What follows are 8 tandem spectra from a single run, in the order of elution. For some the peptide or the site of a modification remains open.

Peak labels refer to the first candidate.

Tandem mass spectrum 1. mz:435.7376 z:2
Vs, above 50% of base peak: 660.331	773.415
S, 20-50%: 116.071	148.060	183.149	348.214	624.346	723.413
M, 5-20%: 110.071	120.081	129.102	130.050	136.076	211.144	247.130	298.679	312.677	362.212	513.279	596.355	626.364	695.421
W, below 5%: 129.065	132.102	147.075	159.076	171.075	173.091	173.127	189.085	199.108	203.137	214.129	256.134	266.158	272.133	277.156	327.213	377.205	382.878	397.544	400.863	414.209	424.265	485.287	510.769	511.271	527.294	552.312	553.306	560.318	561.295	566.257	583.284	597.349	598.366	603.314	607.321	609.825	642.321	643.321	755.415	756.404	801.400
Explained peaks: 130.050: y1-H2O, 148.060: y1, 183.149: a2, 211.144: b2, 214.129: int GR, 247.130: y2, 277.156: b5++, 312.677: b6++, 327.213: int LGR, 362.212: b7++, 414.209: int GREA, 424.265: b4, 553.306: b5, 596.355: a6, 603.314: y5, 607.321: b6-NH3, 624.346: b6, 642.321: y6-H2O, 660.331: y6, 695.421: a7, 723.413: b7, 755.415: y7-H2O, 773.415: y7
Proposed peptides:
- PLGREAVE - secure, 99%
Species: Homo sapiens

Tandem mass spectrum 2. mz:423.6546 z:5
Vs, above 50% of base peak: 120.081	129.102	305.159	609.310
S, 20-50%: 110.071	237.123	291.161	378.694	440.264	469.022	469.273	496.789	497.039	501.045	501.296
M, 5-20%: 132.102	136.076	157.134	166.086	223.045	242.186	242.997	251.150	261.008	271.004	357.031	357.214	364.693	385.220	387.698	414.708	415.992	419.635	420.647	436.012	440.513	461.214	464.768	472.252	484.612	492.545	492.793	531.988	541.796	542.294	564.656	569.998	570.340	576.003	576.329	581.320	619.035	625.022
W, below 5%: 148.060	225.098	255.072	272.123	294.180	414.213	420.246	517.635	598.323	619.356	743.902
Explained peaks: 120.081: imm F, 166.086: y1, 242.186: b2, 294.180: y2, 357.214: b3, 420.246: prec-NH3^5, 576.329: b10-H2O++, 625.022: y16+++
Proposed peptides:
- LKDERIQASKKLKGPQKF - uncertain, 60%

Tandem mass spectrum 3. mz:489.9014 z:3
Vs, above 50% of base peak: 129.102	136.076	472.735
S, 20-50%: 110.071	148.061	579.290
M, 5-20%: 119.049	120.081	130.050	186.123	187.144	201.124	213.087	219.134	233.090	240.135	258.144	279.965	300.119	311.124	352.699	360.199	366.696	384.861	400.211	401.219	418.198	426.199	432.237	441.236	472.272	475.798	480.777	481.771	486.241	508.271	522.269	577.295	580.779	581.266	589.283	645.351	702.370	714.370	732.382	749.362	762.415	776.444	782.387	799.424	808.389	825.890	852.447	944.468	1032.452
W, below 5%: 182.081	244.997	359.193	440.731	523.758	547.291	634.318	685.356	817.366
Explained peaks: 130.050: y1-H2O, 136.076: imm Y, 148.061: y1, 213.087: int PD, 300.119: int SPD, 311.124: y2, 366.696: b6++, 426.199: int PDVN, 432.237: b3, 472.735: b8++, 522.269: b9++, 579.290: b10++, 645.351: b5, 714.370: b6-H2O, 732.382: b6, 944.468: b8
Proposed peptides:
- RKM(+15.99)NVSPDVNYE - secure, 99%
Species: Homo sapiens

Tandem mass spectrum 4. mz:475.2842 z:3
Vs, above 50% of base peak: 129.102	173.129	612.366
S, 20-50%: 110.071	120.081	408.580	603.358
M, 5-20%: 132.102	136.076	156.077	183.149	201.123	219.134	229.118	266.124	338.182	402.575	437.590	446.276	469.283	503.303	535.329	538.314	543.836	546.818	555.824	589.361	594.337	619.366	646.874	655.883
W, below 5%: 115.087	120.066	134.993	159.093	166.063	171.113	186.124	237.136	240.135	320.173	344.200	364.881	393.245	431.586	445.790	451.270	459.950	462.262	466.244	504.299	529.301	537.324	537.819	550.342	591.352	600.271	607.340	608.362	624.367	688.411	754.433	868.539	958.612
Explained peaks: 110.071: imm H, 132.102: y1, 173.129: a2, 201.123: b2, 219.134: y2, 229.118: int LD, 266.124: int HQ, 320.173: b3-H2O, 338.182: b3, 408.580: y10+++, 446.276: y11+++, 466.244: b4, 469.283: prec-H2O+++, 543.836: y9++, 603.358: b10++, 612.366: y10++, 646.874: b11++, 958.612: y8
Proposed peptides:
- SLHQVRKKLDSL - probable, 90%
Species: Homo sapiens

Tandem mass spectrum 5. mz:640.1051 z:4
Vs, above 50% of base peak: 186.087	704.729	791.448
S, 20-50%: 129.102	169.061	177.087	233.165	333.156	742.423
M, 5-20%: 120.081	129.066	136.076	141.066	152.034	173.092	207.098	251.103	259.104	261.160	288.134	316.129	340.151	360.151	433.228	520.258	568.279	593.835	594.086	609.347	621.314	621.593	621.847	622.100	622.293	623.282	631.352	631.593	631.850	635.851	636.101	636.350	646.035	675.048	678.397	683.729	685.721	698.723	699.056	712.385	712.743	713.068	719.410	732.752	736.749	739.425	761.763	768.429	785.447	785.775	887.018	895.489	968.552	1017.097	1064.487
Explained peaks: 120.081: imm F, 136.076: imm Y, 169.061: b2-NH3, 173.092: int AT, 177.087: y2, 186.087: b2, 233.165: int FI-CO, 251.103: int YS, 261.160: int FI, 316.129: b3-NH3, 333.156: b3, 340.151: y3, 593.835: y21++++, 594.086: y21++++ M+1, 635.851: prec-NH3++++, 636.101: prec-NH3++++ M+1, 636.350: prec-NH3++++ M+2, 685.721: y18+++, 704.729: y19+++, 712.385: y13++, 742.423: y20+++, 791.448: y21+++, 895.489: y8
Proposed peptides:
- GQFIGPHRIKATNNKGKEKIYSA - probable, 90%
Species: Homo sapiens

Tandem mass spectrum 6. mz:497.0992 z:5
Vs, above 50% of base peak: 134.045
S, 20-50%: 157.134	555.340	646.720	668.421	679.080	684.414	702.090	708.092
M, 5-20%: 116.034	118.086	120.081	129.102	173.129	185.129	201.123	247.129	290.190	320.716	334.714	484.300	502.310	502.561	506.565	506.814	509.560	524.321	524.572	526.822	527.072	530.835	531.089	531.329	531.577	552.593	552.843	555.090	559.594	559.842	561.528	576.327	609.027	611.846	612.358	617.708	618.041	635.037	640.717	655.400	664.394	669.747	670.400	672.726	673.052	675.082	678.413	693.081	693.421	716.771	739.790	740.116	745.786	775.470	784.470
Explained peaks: 116.034: y1-H2O, 120.081: imm F, 134.045: y1, 247.129: y2, 290.190: b6-H2O++, 334.714: b7++, 484.300: b5, 617.708: b17+++, 618.041: b17+++ M+1, 655.400: b18+++, 668.421: b7, 679.080: b19+++, 716.771: b20+++, 745.786: b21+++
Proposed peptides:
- GRAAKLAPEFAKRNVKLIALSID - probable, 90%
Species: Homo sapiens

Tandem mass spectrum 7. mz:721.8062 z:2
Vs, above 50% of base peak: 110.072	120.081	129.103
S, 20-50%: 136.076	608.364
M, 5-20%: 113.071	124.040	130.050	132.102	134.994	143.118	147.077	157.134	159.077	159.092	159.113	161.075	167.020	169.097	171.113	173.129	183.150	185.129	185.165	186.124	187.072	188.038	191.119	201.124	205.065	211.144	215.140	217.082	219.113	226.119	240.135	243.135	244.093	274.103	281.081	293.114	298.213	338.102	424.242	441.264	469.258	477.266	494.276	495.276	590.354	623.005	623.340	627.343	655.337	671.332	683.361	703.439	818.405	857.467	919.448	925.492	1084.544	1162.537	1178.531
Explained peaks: 110.072: imm H, 120.081: imm F, 136.076: imm Y, 159.092: imm W, 191.119: a2, 217.082: y2-CH4SO, 219.113: b2, 244.093: int GEG, 274.103: y3-CH4SO, 281.081: y2, 338.102: y3, 441.264: a4, 469.258: b4, 627.343: a5, 655.337: b5, 818.405: b6, 919.448: b7, 1162.537: b10
Proposed peptides:
- AFLHWYTGEGM(+15.99)D - secure, 99%

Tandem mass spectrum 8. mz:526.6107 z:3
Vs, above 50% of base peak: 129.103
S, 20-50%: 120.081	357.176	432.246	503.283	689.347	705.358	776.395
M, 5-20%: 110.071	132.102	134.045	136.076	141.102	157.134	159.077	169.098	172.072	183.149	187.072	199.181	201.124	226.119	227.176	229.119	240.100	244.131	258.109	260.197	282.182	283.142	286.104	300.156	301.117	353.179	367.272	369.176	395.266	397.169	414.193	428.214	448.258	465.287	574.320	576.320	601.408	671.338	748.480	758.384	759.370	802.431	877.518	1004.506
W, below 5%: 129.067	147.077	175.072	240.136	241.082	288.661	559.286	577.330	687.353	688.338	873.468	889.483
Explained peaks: 120.081: imm F, 129.067: int AG, 132.102: y1, 159.077: int DA-CO, 187.072: int DA, 201.124: int LD-CO, 229.119: int LD, 240.100: int QE-H2O, 244.131: int DK, 258.109: int QE, 260.197: y2, 288.661: b5++, 300.156: int ALD, 353.179: b6++, 432.246: y4, 448.258: b4, 503.283: y5, 559.286: b5-NH3, 574.320: y6, 576.320: b5, 671.338: y7-H2O, 687.353: b6-H2O, 688.338: b6-NH3, 689.347: y7, 705.358: b6, 758.384: b7-H2O, 759.370: b7-NH3, 776.395: b7, 802.431: y8, 873.468: y9, 889.483: b8, 1004.506: b9
Proposed peptides:
- KTAFQEALDAAGDKL - secure, 99%
Species: Homo sapiens

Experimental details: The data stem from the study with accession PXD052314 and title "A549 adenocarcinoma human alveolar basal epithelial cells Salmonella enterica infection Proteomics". Species in the dataset: Escherichia coli and Homo sapiens. The study asks whether proteasome-derived peptides act as antimicrobial defense peptides and how proteasome composition changes during bacterial infection. A549 lung epithelial cells were infected with Salmonella enterica for 1 or 4 hours in triplicate and analysed by whole-cell shotgun proteomics, peptidomics of proteasome-derived peptides (MAPP) and proteasome pull-down proteomics. The sample: strain: A549; material: cells. No enzymatic digestion preceded the measurement of these peptides. Recorded with HCD fragmentation (instrument: Orbitrap Exploris 480).